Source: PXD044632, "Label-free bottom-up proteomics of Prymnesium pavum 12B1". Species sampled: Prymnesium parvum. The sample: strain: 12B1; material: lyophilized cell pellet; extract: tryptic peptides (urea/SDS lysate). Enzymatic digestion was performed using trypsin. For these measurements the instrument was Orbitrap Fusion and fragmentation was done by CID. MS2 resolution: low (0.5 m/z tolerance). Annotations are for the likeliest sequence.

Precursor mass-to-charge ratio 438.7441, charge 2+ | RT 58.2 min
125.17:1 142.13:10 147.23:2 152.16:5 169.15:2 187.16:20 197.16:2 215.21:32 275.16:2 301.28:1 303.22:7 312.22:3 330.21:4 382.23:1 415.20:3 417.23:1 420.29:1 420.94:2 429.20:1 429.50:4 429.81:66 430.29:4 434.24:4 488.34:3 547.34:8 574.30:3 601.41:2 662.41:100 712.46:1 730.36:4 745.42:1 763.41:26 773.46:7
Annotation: 147.23 is y1+, 303.22 is y3+, 434.24 is y4+, 547.34 is y5+, 662.41 is y6+, 763.41 is y7+, 215.21 is b2+, 330.21 is b3+, 574.30 is b5+, 730.36 is b7+, 745.42 is y7-H2O+, 197.16 is b2-H2O+, 312.22 is b3-H2O+, 187.16 is a2+, 415.20 is a4+, 429.81 is p-H2O++
Call: LTDLMGVK
Confidence in the match: almost certain, 99%
Calculated monoisotopic mass: 875.4786 Da; Bonds covered: 6 of 7; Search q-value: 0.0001; Organism: Prymnesium parvum; Precursor neutral mass: 875.474 Da; Residues whose order the peaks leave open: G6-V7